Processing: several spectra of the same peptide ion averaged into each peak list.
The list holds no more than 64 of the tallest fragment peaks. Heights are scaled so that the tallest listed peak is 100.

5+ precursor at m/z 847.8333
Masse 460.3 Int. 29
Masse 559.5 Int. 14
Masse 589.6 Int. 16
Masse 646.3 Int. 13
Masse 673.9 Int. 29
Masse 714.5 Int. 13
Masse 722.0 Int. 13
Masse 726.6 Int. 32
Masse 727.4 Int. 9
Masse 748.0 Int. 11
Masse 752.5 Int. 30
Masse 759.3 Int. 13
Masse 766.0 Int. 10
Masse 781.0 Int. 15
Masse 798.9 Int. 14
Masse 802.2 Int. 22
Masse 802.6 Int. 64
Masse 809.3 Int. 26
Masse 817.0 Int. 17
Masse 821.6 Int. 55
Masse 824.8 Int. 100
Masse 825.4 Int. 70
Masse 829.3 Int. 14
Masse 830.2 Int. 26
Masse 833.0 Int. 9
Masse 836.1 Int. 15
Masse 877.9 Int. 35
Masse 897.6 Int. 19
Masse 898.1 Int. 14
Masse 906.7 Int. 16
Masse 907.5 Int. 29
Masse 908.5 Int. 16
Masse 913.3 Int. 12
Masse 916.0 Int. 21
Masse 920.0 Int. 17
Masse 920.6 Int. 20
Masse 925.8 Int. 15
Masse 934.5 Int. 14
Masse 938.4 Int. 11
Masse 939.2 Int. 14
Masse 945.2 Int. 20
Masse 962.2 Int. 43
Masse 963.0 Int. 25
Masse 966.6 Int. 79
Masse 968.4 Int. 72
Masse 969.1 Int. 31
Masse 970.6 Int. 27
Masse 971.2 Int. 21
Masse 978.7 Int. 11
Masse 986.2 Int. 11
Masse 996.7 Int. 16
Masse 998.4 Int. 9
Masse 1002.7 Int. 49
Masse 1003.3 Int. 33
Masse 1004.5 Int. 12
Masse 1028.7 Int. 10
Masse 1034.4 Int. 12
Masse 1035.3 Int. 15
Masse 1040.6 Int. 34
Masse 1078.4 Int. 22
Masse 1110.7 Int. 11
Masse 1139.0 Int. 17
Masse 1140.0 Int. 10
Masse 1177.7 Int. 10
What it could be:
* DLKQEDFQLLCPDGTKKPVTEFATCHLAQAPNHVVVSR [high, 90%]
Modified residues: none
Formula: C186H296N52O57S2
Monoisotopic mass: 4234.1303 Da
Matched intensity: 19%
Backbone bonds with an ion: 7 of 37
Protein's organism: Rattus norvegicus
Residues whose order the peaks leave open: D1-L10, P12-V19, T20-L27, A28-Q29, P31-V34, V35-R38
Assignments:
Masse 460.3 Int. 29 "y4+"
Masse 559.5 Int. 14 "y5+ or b9++"
Masse 589.6 Int. 16 "unknown"
Masse 646.3 Int. 13 "unknown"
Masse 673.9 Int. 29 "unknown"
Masse 714.5 Int. 13 "unknown"
Masse 722.0 Int. 13 "unknown"
Masse 726.6 Int. 32 "unknown"
Masse 727.4 Int. 9 "unknown"
Masse 748.0 Int. 11 "unknown"
Masse 752.5 Int. 30 "unknown"
Masse 759.3 Int. 13 "unknown"
Masse 766.0 Int. 10 "unknown"
Masse 781.0 Int. 15 "unknown"
Masse 798.9 Int. 14 "unknown"
Masse 802.2 Int. 22 "b14++ or y22+++"
Masse 802.6 Int. 64 "unknown"
Masse 809.3 Int. 26 "unknown"
Masse 817.0 Int. 17 "unknown"
Masse 821.6 Int. 55 "unknown"
Masse 824.8 Int. 100 "unknown"
Masse 825.4 Int. 70 "unknown"
Masse 829.3 Int. 14 "unknown"
Masse 830.2 Int. 26 "unknown"
Masse 833.0 Int. 9 "unknown"
Masse 836.1 Int. 15 "unknown"
Masse 877.9 Int. 35 "unknown"
Masse 897.6 Int. 19 "unknown"
Masse 898.1 Int. 14 "unknown"
Masse 906.7 Int. 16 "unknown"
Masse 907.5 Int. 29 "y8+"
Masse 908.5 Int. 16 "y8+ M+1"
Masse 913.3 Int. 12 "unknown"
Masse 916.0 Int. 21 "unknown"
Masse 920.0 Int. 17 "unknown"
Masse 920.6 Int. 20 "unknown"
Masse 925.8 Int. 15 "unknown"
Masse 934.5 Int. 14 "unknown"
Masse 938.4 Int. 11 "unknown"
Masse 939.2 Int. 14 "unknown"
Masse 945.2 Int. 20 "unknown"
Masse 962.2 Int. 43 "unknown"
Masse 963.0 Int. 25 "unknown"
Masse 966.6 Int. 79 "unknown"
Masse 968.4 Int. 72 "y27+++"
Masse 969.1 Int. 31 "unknown"
Masse 970.6 Int. 27 "unknown"
Masse 971.2 Int. 21 "unknown"
Masse 978.7 Int. 11 "y9+"
Masse 986.2 Int. 11 "unknown"
Masse 996.7 Int. 16 "unknown"
Masse 998.4 Int. 9 "unknown"
Masse 1002.7 Int. 49 "y28+++"
Masse 1003.3 Int. 33 "unknown"
Masse 1004.5 Int. 12 "unknown"
Masse 1028.7 Int. 10 "unknown"
Masse 1034.4 Int. 12 "unknown"
Masse 1035.3 Int. 15 "unknown"
Masse 1040.6 Int. 34 "y19++"
Masse 1078.4 Int. 22 "unknown"
Masse 1110.7 Int. 11 "unknown"
Masse 1139.0 Int. 17 "unknown"
Masse 1140.0 Int. 10 "unknown"
Masse 1177.7 Int. 10 "y11+"

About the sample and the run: Organism(s): Rattus norvegicus. Frag. method: CID. Fragments were measured at unit resolution, so match them within 0.5 m/z.